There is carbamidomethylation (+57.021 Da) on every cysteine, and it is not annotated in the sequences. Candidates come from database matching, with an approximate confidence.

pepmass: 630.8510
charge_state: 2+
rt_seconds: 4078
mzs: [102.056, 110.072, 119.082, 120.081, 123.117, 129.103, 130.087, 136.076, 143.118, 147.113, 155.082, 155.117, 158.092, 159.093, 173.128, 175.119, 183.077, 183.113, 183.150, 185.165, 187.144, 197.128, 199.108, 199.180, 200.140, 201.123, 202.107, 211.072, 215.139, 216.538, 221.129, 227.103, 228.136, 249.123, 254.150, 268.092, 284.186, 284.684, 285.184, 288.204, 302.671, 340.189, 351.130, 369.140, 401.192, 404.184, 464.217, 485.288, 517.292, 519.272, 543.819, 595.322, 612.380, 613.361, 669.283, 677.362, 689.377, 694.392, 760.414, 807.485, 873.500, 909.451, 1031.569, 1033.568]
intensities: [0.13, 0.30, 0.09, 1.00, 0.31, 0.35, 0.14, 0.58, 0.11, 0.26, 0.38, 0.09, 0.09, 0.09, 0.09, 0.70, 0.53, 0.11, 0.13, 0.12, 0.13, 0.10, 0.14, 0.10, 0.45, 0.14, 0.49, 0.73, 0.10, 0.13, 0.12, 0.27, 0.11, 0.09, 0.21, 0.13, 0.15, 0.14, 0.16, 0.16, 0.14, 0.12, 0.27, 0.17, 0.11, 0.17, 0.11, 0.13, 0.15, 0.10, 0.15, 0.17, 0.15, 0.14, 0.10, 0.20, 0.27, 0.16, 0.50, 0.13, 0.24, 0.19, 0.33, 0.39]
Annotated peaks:
175.119 y1
595.322 y5
694.392 y6
807.485 y7
1033.568 y9
517.292 y9^2
228.136 b2
158.092 y1-NH3
677.362 y6-NH3
200.140 a2
340.189 IPE internal
102.056 immonium E
136.076 immonium Y
Match: NIPEIVAVYSR, probability 98%
Chemical formula: C57H93N15O17
Calculated mass: 1259.6874 Da
Matched intensity: 24%
Backbone bonds with an ion: 5 of 10
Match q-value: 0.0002
Source protein: Uncharacterized protein CXorf38 homolog (Q8C5K5)
Organism: Mus musculus
Order taken from the database: N1-I2, P3-E4, A7-S10

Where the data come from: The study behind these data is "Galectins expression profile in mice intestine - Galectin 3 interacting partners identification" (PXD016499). organism=Mus musculus. Sample conditions: strain: C57BL/6; material: jejunum enterocytes. Cleaved with trypsin. Fragmentation used: HCD.